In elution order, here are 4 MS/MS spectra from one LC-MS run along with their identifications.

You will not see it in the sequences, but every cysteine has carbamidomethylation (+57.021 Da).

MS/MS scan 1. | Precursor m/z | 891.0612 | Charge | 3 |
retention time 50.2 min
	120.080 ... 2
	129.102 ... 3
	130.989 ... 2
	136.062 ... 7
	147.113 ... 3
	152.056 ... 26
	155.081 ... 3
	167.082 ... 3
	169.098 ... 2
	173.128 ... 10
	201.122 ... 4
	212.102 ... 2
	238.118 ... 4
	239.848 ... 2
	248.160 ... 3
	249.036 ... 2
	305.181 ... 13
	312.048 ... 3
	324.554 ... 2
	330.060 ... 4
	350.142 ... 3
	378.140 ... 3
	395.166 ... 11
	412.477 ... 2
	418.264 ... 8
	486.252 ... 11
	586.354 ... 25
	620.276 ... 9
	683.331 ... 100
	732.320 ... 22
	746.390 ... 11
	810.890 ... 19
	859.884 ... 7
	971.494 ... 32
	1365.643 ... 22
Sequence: SISSSSFGAEPSAPGGGGS(ph)PGACPALGTK [0.90]
Peak identities: 147.113 -> y1; 248.160 -> y2; 305.181 -> y3; 418.264 -> y4; 586.354 -> y6; 746.390 -> y7; 971.494 -> y10; 486.252 -> y10++; 732.320 -> y16++; 859.884 -> y19++; 201.122 -> b2; 129.102 -> y1-H2O; 1365.643 -> y16-H3PO4; 683.331 -> y16-H3PO4++; 810.890 -> y19-H3PO4++; 173.128 -> a2; 155.081 -> internal PG; 169.098 -> internal AP; 212.102 -> internal PGG; 120.080 -> Imm-F

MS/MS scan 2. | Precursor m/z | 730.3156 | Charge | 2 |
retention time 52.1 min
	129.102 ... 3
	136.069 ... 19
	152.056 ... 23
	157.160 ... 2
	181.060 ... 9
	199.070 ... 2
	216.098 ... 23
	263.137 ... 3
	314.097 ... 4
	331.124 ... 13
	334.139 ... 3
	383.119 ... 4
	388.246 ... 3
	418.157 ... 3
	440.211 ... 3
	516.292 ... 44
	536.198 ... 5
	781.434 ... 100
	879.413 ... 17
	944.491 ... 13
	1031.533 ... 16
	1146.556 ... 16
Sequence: SQDSYPVS(ph)PRPF [0.99]
Peak identities: 263.137 -> y2; 516.292 -> y4; 879.413 -> y7; 440.211 -> y7++; 216.098 -> b2; 331.124 -> b3; 418.157 -> b4; 781.434 -> y7-H3PO4; 944.491 -> y8-H3PO4; 1031.533 -> y9-H3PO4; 1146.556 -> y10-H3PO4; 199.070 -> b2-NH3; 314.097 -> b3-NH3

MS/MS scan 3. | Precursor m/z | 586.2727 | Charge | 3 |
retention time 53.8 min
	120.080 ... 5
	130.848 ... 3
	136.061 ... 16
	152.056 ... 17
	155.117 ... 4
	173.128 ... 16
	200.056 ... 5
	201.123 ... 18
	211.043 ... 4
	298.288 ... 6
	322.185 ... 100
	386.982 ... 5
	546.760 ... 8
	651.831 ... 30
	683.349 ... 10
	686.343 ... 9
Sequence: ISSS(ph)PLGSHQVFDFR [0.85]
Peak identities: 322.185 -> y2; 683.349 -> y5; 546.760 -> y9++; 651.831 -> y11++; 201.123 -> b2; 686.343 -> y12-H3PO4++; 173.128 -> a2; 120.080 -> Imm-F

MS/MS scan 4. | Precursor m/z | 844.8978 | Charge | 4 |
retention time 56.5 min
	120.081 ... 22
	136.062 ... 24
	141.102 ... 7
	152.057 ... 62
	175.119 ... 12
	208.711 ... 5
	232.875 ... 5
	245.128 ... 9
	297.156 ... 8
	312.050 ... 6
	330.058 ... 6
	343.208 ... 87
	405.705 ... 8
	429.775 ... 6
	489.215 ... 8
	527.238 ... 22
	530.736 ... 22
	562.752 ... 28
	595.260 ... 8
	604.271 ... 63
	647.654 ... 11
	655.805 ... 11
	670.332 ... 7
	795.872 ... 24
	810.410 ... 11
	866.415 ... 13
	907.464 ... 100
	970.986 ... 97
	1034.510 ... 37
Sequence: FPVPHN(deam)GSSEATLPAQMSTLHVS(ph)PPPSADPAR [0.90]
Peak identities: 175.119 -> y1; 343.208 -> y3; 810.410 -> y8; 405.705 -> y8++; 907.464 -> y9; 655.805 -> y12++; 245.128 -> b2; 527.238 -> b10++; 562.752 -> b11++; 970.986 -> y19-H3PO4++; 604.271 -> b12-H2O++; 297.156 -> internal PAQ; 120.081 -> Imm-F

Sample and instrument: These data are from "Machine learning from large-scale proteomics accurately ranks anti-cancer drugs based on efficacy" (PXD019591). Species of origin: Homo sapiens. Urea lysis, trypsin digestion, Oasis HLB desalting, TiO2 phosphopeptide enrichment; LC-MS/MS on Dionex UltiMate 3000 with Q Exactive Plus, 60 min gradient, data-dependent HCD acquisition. The sample: material: cancer cell line. The protein sample was treated with trypsin for digestion. Data were collected on Q Exactive Plus.